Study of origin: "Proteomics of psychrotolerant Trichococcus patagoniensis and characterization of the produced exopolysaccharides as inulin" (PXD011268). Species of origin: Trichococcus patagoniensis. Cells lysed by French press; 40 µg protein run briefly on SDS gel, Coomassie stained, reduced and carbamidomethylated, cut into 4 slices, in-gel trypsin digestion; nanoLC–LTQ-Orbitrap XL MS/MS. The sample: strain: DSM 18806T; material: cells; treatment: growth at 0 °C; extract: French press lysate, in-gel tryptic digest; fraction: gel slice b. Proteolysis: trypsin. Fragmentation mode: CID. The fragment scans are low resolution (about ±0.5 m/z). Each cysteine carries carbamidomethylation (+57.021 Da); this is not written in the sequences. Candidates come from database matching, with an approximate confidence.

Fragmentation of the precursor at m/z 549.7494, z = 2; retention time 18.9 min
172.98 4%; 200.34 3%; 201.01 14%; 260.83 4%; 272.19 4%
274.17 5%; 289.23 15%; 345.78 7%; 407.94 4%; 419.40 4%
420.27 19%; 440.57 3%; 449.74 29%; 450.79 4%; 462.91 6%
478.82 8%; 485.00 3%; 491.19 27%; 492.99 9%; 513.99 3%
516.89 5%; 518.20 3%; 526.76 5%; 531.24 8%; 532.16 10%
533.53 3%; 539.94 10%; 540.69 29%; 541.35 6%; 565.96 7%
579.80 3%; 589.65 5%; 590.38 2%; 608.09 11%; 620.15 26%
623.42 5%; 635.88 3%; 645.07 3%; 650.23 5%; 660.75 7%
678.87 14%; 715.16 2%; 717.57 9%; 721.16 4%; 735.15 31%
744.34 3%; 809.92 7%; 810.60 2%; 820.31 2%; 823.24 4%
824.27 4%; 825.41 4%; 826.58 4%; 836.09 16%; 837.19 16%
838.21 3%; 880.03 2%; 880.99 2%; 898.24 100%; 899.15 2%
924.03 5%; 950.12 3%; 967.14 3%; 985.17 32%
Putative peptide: ISYDEAMNR
Conf.: near certain
Other candidates: none in contention
Chemical formula: C45H71N13O17S | Precursor error: +2.8 ppm | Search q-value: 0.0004 | Organism: Trichococcus patagoniensis | Neutral mass: 1097.484 Da
Fragment ions:
mz,ion
172.98,a2
201.01,b2
289.23,y2
420.27,y3
449.74,y7++
491.19,y4
492.99,y8++
540.69,precursor-H2O++
608.09,b5
620.15,y5
735.15,y6
898.24,y7
899.15,y7 isotope
985.17,y8